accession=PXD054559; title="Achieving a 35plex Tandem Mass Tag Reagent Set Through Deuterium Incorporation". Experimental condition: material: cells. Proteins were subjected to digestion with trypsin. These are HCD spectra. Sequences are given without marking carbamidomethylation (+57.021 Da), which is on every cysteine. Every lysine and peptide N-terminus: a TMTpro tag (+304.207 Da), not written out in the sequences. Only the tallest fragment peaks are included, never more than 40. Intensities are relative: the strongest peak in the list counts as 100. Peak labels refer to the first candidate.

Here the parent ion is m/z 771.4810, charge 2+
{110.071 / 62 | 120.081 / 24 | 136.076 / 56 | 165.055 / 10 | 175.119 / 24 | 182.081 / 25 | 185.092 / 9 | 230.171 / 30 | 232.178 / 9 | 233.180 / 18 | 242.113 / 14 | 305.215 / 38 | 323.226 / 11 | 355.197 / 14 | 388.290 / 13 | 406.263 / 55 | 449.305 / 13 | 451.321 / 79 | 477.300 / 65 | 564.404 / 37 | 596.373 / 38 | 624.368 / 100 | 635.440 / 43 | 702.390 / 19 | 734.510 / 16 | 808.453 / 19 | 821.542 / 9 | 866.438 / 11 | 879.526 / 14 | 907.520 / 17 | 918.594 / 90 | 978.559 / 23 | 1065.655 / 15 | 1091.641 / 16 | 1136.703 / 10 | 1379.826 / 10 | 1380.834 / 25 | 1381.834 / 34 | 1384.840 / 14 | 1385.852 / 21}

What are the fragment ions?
{"b3": 624.368, "y6": 918.594, "y1": 451.321, "b2": 477.300, "b1": 406.263, "y3": 635.440, "a3": 596.373, "cleaved tag": 305.215, "y2": 564.404, "Imm-F": 120.081, "b7": 978.559, "b5": 808.453, "b6": 907.520, "y4": 734.510, "b8": 1091.641, "y7": 1065.655, "a6": 879.526, "internal PSVA": 355.197, "a2": 449.305, "y8": 1136.703, "internal PS": 185.092, "y5": 821.542}

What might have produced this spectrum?
TAFPSVALK
Estimated probability: 99%
Other candidates: n/a